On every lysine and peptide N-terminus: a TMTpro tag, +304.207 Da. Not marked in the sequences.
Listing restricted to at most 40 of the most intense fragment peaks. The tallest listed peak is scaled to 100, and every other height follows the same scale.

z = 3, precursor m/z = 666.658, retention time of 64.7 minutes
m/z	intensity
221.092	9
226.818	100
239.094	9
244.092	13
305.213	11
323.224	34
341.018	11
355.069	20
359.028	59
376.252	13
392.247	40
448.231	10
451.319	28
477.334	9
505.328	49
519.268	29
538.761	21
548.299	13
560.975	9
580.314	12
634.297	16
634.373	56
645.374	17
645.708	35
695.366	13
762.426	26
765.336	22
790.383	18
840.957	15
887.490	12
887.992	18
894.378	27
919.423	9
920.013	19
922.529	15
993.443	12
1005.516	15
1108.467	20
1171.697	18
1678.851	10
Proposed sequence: SLEQQDVEMDAWSR
Estimated probability: 0.99
Could also be: none found
Modifications: only the fixed ones
Calculated monoisotopic mass: 1996.9485 Da
Bonds covered: 11 of 13
Protein's organism: Bdellovibrio bacteriovorus
Observed mass: 1996.952 Da
Residues whose order the peaks leave open: W12-R14
Interpreted peaks: {"b3": 634.373, "b2": 505.328, "b1": 392.247, "y4": 519.268, "y7": 894.378, "b4": 762.426, "y6": 765.336, "y9": 1108.467, "y5": 634.297, "b6": 1005.516, "y8": 993.443, "tag ion": 305.213, "y3": 448.231, "a2": 477.334}

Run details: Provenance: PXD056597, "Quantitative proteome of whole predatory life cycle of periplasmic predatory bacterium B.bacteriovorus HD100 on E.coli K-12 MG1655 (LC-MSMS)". Organism: Bdellovibrio bacteriovorus HD100. The sample: strain: HD100 and K-12 MG1655; material: cell pellet; genotype: wild type; medium: Ca/HEPES buffer. Proteins were subjected to digestion with trypsin. Measured on Orbitrap Fusion Lumos.